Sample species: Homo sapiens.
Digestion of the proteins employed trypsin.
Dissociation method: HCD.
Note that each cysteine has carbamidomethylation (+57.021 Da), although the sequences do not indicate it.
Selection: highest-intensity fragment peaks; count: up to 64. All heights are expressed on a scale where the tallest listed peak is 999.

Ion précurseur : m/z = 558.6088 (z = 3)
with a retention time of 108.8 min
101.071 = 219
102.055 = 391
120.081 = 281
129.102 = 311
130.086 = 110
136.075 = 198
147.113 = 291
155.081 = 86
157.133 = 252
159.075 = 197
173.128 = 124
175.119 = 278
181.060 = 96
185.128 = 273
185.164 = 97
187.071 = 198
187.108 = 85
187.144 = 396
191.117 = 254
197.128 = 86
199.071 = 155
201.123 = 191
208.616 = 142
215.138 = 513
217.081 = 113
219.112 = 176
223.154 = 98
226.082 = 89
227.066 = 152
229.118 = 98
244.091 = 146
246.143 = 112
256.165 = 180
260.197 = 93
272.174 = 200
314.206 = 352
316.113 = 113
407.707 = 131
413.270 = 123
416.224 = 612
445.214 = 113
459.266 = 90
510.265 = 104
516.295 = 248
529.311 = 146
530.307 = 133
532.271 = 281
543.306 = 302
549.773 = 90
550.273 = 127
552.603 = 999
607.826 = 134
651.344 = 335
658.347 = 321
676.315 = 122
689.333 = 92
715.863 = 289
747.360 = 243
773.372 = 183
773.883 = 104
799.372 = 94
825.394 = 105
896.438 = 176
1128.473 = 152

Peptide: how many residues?
It has 15 residues.

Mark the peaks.
m/z 101.071: a1
m/z 102.055: immonium E
m/z 175.119: y1
m/z 208.616: y4²⁺
m/z 226.082: b2-H2O
m/z 227.066: b2-NH3
m/z 244.091: b2
m/z 416.224: y4
m/z 529.311: y5
m/z 543.306: y10²⁺
m/z 552.603: parent-H2O³⁺
m/z 607.826: y11²⁺
m/z 651.344: y12²⁺
m/z 658.347: y6
m/z 715.863: y13²⁺
m/z 773.372: y14²⁺
m/z 1128.473: b10-NH3

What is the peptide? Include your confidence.
1) QDESEGRTIELPSGR [high]

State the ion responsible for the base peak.
m/z 552.603 is identified as parent-H2O³⁺, representing the whole peptide after loss of water.

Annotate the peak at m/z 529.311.
The peak at m/z 529.311 belongs to y5, i.e. the last 5 residues (LPSGR), charge 1+.